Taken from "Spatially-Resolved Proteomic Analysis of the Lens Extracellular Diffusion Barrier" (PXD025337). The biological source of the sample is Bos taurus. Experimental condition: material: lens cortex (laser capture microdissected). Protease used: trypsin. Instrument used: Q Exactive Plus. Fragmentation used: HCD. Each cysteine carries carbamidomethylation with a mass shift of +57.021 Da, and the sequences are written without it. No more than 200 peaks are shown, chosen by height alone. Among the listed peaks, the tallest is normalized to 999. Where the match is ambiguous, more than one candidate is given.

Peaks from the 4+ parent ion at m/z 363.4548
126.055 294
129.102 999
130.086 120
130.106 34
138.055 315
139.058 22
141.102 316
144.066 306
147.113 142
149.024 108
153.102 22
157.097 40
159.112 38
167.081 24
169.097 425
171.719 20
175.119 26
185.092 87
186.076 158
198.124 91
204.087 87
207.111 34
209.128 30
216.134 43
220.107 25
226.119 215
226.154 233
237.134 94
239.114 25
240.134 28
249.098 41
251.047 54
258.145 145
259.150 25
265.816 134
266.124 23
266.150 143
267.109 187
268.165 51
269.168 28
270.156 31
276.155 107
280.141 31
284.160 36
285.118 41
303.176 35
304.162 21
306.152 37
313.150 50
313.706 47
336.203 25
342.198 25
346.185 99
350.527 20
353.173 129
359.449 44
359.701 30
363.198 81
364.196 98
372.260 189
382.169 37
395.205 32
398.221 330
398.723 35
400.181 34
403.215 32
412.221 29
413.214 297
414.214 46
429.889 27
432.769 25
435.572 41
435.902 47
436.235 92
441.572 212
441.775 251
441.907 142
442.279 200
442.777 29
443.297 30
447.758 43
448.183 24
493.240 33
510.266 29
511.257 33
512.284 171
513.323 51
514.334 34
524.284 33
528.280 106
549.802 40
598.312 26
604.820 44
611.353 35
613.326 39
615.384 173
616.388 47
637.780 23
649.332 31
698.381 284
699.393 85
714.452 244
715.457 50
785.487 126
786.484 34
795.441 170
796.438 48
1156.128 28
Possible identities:
1. KPQSSKPSVVHEK | 0.99
Mods: none | Chemical formula: C63H107N19O20 | Monoisotopic mass: 1449.7940 Da | Precursor mass error: -2.7 ppm | Intensity explained: 47% | Backbone bonds with an ion: 10 of 12 | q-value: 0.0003 | Neutral mass: 1449.790 Da | Stretches of unproven order: Q3-S5
Marked peaks:
| m/z | ion |
|---|---|
| 129.102 | y(1)-H2O |
| 130.086 | y(1)-NH3 |
| 130.106 | y(1)-H2O 13C |
| 147.113 | y(1) |
| 169.097 | b(3)-NH3++ |
| 207.111 | y(3)++ |
| 209.128 | b(2)-NH3 |
| 226.154 | b(2) |
| 258.145 | y(2)-H2O |
| 259.150 | y(2)-H2O 13C |
| 265.816 | y(7)+++ |
| 266.150 | internal-PSV-H2O |
| 276.155 | y(2) |
| 284.160 | internal-PSV |
| 313.150 | internal-PQS |
| 336.203 | b(3)-H2O |
| 395.205 | y(3)-H2O |
| 398.221 | y(7)++ |
| 398.723 | y(7)++ 13C |
| 400.181 | internal-PQSS |
| 412.221 | b(8)-NH3++ |
| 413.214 | y(3) |
| 414.214 | y(3) 13C |
| 435.572 | b(12)+++ |
| 435.902 | b(12)+++ 13C |
| 441.572 | y(12)+++ |
| 441.907 | y(12)+++ 13C |
| 510.266 | b(5)-H2O |
| 511.257 | b(5)-NH3 |
| 512.284 | y(4) |
| 528.280 | b(5) |
| 604.820 | y(11)-NH3++ |
| 611.353 | y(5) |
| 613.326 | y(11)++ |
| 649.332 | internal-PSVVHE |
| 698.381 | y(6) |
| 795.441 | y(7) |
| 796.438 | y(7) 13C |